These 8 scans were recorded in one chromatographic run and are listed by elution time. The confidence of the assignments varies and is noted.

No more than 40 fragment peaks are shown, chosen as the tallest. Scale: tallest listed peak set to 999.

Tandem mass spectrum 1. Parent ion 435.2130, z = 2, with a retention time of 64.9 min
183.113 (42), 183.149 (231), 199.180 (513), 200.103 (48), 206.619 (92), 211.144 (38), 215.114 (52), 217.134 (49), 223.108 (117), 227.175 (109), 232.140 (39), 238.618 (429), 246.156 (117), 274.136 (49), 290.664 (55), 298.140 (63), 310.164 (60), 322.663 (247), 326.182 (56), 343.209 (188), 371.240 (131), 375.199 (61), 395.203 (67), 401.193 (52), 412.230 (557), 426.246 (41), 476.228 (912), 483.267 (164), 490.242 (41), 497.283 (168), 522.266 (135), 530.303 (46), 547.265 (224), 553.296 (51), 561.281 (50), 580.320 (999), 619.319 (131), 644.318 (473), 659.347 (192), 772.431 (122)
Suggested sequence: YSPFEAR, very likely
Ion assignments:
183.113 42 ?
183.149 231 ?
199.180 513 ?
200.103 48 ?
206.619 92 ?
211.144 38 ?
215.114 52 ?
217.134 49 ?
223.108 117 a2
227.175 109 ?
232.140 39 ?
238.618 429 ?
246.156 117 y2
274.136 49 ?
290.664 55 ?
298.140 63 ?
310.164 60 y5^2
322.663 247 ?
326.182 56 ?
343.209 188 ?
371.240 131 ?
375.199 61 y3
395.203 67 ?
401.193 52 ?
412.230 557 ?
426.246 41 ?
476.228 912 ?
483.267 164 ?
490.242 41 ?
497.283 168 ?
522.266 135 y4
530.303 46 ?
547.265 224 ?
553.296 51 ?
561.281 50 ?
580.320 999 ?
619.319 131 y5
644.318 473 ?
659.347 192 ?
772.431 122 ?

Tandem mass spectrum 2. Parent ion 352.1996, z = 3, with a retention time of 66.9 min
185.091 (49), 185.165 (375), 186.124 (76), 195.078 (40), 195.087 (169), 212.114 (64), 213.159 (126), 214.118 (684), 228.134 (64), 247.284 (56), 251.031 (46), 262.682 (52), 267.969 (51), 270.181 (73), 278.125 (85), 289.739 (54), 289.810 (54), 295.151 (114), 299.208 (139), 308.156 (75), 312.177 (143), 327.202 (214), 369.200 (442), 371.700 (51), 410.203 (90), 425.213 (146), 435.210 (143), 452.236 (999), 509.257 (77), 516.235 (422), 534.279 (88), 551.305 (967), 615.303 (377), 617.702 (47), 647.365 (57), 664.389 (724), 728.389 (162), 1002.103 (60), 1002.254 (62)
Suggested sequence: IGGVLVM[Oxidation]GHR, near certain
Ion assignments:
185.091 49 ?
185.165 375 ?
186.124 76 ?
195.078 40 ?
195.087 169 ?
212.114 64 ?
213.159 126 ?
214.118 684 int GGV
228.134 64 b3
247.284 56 ?
251.031 46 ?
262.682 52 ?
267.969 51 ?
270.181 73 int GVL
278.125 85 ?
289.739 54 ?
289.810 54 ?
295.151 114 y2-NH3
299.208 139 a4
308.156 75 y5^2
312.177 143 y2
327.202 214 b4
369.200 442 y3
371.700 51 ?
410.203 90 ?
425.213 146 ?
435.210 143 ?
452.236 999 y4-CH4SO
509.257 77 ?
516.235 422 y4
534.279 88 ?
551.305 967 y5-CH4SO
615.303 377 y5
617.702 47 ?
647.365 57 ?
664.389 724 y6-CH4SO
728.389 162 y6
1002.103 60 ?
1002.254 62 ?

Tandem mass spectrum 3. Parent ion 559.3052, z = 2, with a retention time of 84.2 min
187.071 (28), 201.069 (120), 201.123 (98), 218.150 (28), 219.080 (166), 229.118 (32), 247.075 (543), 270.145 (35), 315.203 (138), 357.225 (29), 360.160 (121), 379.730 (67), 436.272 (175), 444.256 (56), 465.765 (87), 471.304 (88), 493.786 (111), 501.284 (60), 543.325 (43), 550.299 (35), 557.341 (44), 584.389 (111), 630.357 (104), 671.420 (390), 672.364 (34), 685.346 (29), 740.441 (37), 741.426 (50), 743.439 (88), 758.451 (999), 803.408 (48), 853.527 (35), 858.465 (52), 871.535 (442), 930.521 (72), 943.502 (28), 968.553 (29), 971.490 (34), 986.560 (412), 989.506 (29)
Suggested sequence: MDLSSLRPAK, near certain
Ion assignments:
187.071 28 ?
201.069 120 ?
201.123 98 y2-NH3
218.150 28 y2
219.080 166 a2
229.118 32 int DL
247.075 543 b2
270.145 35 ?
315.203 138 y3
357.225 29 int SLR
360.160 121 b3
379.730 67 y7^2
436.272 175 y8^2
444.256 56 int SSLR
465.765 87 ?
471.304 88 y4
493.786 111 y9^2
501.284 60 ?
543.325 43 ?
550.299 35 precursor-H2O^2
557.341 44 ?
584.389 111 y5
630.357 104 ?
671.420 390 y6
672.364 34 ?
685.346 29 ?
740.441 37 y7-H2O
741.426 50 y7-NH3
743.439 88 ?
758.451 999 y7
803.408 48 b7
853.527 35 y8-H2O
858.465 52 ?
871.535 442 y8
930.521 72 ?
943.502 28 a9
968.553 29 y9-H2O
971.490 34 b9
986.560 412 y9
989.506 29 ?

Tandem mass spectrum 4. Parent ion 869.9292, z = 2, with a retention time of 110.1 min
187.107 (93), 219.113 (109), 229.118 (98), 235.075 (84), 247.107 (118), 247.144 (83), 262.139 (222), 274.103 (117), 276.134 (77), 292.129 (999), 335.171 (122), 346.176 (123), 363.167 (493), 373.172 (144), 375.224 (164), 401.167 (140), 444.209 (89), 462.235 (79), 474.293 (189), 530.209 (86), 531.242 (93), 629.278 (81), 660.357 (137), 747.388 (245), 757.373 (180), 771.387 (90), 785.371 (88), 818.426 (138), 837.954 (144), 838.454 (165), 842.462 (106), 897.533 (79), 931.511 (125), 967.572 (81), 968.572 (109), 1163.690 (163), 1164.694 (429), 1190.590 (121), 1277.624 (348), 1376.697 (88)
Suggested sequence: SGFAVSGSDLASGEVIDK, near certain
Ion assignments:
187.107 93 int VS
219.113 109 int FA
229.118 98 int DL
235.075 84 ?
247.107 118 ?
247.144 83 ?
262.139 222 y2
274.103 117 int SGE
276.134 77 int GFA
292.129 999 b3
335.171 122 a4
346.176 123 ?
363.167 493 b4
373.172 144 int GSDL
375.224 164 y3
401.167 140 ?
444.209 89 ?
462.235 79 b5
474.293 189 y4
530.209 86 ?
531.242 93 ?
629.278 81 ?
660.357 137 y6
747.388 245 y7
757.373 180 ?
771.387 90 ?
785.371 88 ?
818.426 138 y8
837.954 144 ?
838.454 165 ?
842.462 106 ?
897.533 79 ?
931.511 125 y9
967.572 81 ?
968.572 109 ?
1163.690 163 ?
1164.694 429 ?
1190.590 121 y12
1277.624 348 y13
1376.697 88 y14

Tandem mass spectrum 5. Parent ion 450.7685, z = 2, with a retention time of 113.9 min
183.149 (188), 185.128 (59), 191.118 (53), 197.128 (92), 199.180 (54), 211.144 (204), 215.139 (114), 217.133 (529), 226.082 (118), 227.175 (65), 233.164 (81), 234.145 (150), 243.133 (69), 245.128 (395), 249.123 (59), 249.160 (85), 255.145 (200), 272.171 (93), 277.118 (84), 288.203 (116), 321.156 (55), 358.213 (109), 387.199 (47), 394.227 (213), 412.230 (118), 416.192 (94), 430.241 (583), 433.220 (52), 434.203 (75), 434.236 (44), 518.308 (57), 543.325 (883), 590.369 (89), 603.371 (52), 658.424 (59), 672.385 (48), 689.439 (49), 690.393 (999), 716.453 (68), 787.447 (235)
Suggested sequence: LPFIGTPR, near certain
Ion assignments:
183.149 188 a2
185.128 59 ?
191.118 53 ?
197.128 92 ?
199.180 54 ?
211.144 204 b2
215.139 114 ?
217.133 529 int PF-CO
226.082 118 ?
227.175 65 ?
233.164 81 ?
234.145 150 ?
243.133 69 ?
245.128 395 int PF
249.123 59 ?
249.160 85 ?
255.145 200 y2-NH3
272.171 93 y2
277.118 84 ?
288.203 116 ?
321.156 55 ?
358.213 109 b3
387.199 47 ?
394.227 213 y7^2
412.230 118 y4-H2O
416.192 94 ?
430.241 583 y4
433.220 52 ?
434.203 75 ?
434.236 44 ?
518.308 57 ?
543.325 883 y5
590.369 89 ?
603.371 52 ?
658.424 59 ?
672.385 48 y6-H2O
689.439 49 ?
690.393 999 y6
716.453 68 ?
787.447 235 y7

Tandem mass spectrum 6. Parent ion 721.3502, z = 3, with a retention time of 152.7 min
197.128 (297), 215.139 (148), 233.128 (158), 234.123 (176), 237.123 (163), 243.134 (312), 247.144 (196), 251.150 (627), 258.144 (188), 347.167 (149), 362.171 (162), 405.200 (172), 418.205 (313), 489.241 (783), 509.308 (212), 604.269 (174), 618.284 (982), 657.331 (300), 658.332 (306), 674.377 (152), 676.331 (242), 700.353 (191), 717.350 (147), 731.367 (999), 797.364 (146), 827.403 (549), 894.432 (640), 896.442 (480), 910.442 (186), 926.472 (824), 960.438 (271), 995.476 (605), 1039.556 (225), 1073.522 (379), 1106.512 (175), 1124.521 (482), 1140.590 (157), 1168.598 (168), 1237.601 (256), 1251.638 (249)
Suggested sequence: [Gln->pyro-Glu]-QLLTHM[Oxidation]LADAEHELGDIEK, toss-up
Ion assignments:
197.128 297 a2
215.139 148 ?
233.128 158 ?
234.123 176 ?
237.123 163 ?
243.134 312 ?
247.144 196 ?
251.150 627 ?
258.144 188 y2-H2O
347.167 149 ?
362.171 162 ?
405.200 172 ?
418.205 313 ?
489.241 783 ?
509.308 212 ?
604.269 174 ?
618.284 982 ?
657.331 300 ?
658.332 306 ?
674.377 152 y6
676.331 242 ?
700.353 191 ?
717.350 147 ?
731.367 999 ?
797.364 146 ?
827.403 549 ?
894.432 640 ?
896.442 480 ?
910.442 186 ?
926.472 824 ?
960.438 271 ?
995.476 605 ?
1039.556 225 ?
1073.522 379 ?
1106.512 175 ?
1124.521 482 ?
1140.590 157 ?
1168.598 168 ?
1237.601 256 ?
1251.638 249 ?
Likely co-fragmented peptide: LHPYTSQVLETYLEAAGDR, 3+, precursor 721.70. Ions: 251.150 (b2), 347.167 (y3), 418.205 (y4), 489.241 (y5), 618.284 (y6), 731.367 (y7), 827.403 (b7), 894.432 (y8), 926.472 (b8), 995.476 (y9), 1039.556 (b9), 1124.521 (y10), 1168.598 (b10), 1237.601 (y11)

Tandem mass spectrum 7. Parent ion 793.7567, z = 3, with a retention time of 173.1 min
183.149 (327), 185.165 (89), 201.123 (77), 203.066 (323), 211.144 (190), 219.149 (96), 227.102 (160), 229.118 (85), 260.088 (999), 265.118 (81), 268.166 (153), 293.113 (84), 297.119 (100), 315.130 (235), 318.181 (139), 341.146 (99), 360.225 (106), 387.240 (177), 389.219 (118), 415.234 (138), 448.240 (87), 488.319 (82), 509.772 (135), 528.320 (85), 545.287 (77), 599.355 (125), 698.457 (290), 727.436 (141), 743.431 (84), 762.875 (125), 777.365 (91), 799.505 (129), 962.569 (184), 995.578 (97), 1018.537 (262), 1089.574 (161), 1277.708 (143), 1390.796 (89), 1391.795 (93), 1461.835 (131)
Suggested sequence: SDGMPIGFIAIDSIYTPIKNVK, very likely
Ion assignments:
183.149 327 ?
185.165 89 ?
201.123 77 ?
203.066 323 b2
211.144 190 ?
219.149 96 ?
227.102 160 ?
229.118 85 ?
260.088 999 b3
265.118 81 ?
268.166 153 int PIG
293.113 84 ?
297.119 100 ?
315.130 235 ?
318.181 139 int IGF
341.146 99 ?
360.225 106 y3
387.240 177 ?
389.219 118 int GFIA
415.234 138 int PIGF
448.240 87 ?
488.319 82 y4
509.772 135 ?
528.320 85 int PIGFI
545.287 77 ?
599.355 125 int PIGFIA
698.457 290 y6
727.436 141 ?
743.431 84 ?
762.875 125 ?
777.365 91 ?
799.505 129 y7
962.569 184 y8
995.578 97 ?
1018.537 262 ?
1089.574 161 ?
1277.708 143 y11
1390.796 89 y12
1391.795 93 y12 iso1
1461.835 131 y13

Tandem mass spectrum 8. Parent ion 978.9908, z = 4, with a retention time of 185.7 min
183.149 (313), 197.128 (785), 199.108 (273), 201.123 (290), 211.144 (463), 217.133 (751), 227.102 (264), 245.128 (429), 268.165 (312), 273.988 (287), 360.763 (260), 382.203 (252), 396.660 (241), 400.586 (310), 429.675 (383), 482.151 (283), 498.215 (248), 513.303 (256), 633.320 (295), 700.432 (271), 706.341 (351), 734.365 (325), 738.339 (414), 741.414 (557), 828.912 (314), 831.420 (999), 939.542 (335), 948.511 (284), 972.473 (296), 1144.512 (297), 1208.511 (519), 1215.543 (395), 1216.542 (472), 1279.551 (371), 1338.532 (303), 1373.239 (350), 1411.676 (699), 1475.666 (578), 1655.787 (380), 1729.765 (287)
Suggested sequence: LASGAIEVVVSSIQIESNADPLPFPVADDM[Oxidation]PTSEELR, very likely
Ion assignments:
183.149 313 ?
197.128 785 ?
199.108 273 ?
201.123 290 ?
211.144 463 ?
217.133 751 ?
227.102 264 ?
245.128 429 ?
268.165 312 int PVA
273.988 287 ?
360.763 260 ?
382.203 252 ?
396.660 241 ?
400.586 310 ?
429.675 383 ?
482.151 283 ?
498.215 248 ?
513.303 256 b6
633.320 295 y5
700.432 271 ?
706.341 351 y13-CH4SO^2
734.365 325 y6
738.339 414 y13^2
741.414 557 b8
828.912 314 ?
831.420 999 y7
939.542 335 b10
948.511 284 ?
972.473 296 ?
1144.512 297 y10-CH4SO
1208.511 519 y10
1215.543 395 y11-CH4SO
1216.542 472 y11-CH4SO iso1
1279.551 371 y11
1338.532 303 ?
1373.239 350 ?
1411.676 699 y13-CH4SO
1475.666 578 y13
1655.787 380 y15-CH4SO
1729.765 287 ?

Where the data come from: Sample: Chlorobaculum tepidum TLS. Sample details: material: whole cell lysate; time: 20 hours post incubation. Proteins were subjected to digestion with trypsin. The spectra were recorded with HCD fragmentation.